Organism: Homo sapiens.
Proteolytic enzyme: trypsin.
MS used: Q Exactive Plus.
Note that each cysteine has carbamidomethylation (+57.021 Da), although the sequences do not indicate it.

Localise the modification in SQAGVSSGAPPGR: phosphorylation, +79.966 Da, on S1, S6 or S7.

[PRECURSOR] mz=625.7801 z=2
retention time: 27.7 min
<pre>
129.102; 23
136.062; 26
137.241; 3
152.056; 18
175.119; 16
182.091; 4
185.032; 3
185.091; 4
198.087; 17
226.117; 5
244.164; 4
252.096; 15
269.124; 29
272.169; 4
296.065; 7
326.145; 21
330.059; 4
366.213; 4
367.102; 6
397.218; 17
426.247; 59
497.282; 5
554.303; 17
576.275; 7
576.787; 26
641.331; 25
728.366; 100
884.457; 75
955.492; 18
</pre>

The fragment evidence, y8 at 728.366, y10 at 884.457 and y11 at 955.492, agrees with S1 but not with S6. y7 at 641.331, y8 at 728.366 and y10 at 884.457 can be matched with the modification on S1, but not with it on S7. The modification sits at S1, so the peptide is S[+79.9663]QAGVSSGAPPGR.

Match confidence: near certain
Peak identities:
175.12,y1
426.25,y4
497.28,y5
554.30,y6
641.33,y7
728.37,y8
884.46,y10
955.49,y11
296.07,b2
367.10,b3
198.09,b2-H3PO4
269.12,b3-H3PO4
326.15,b4-H3PO4
576.79,p-H3PO4(2+)
226.12,int GAP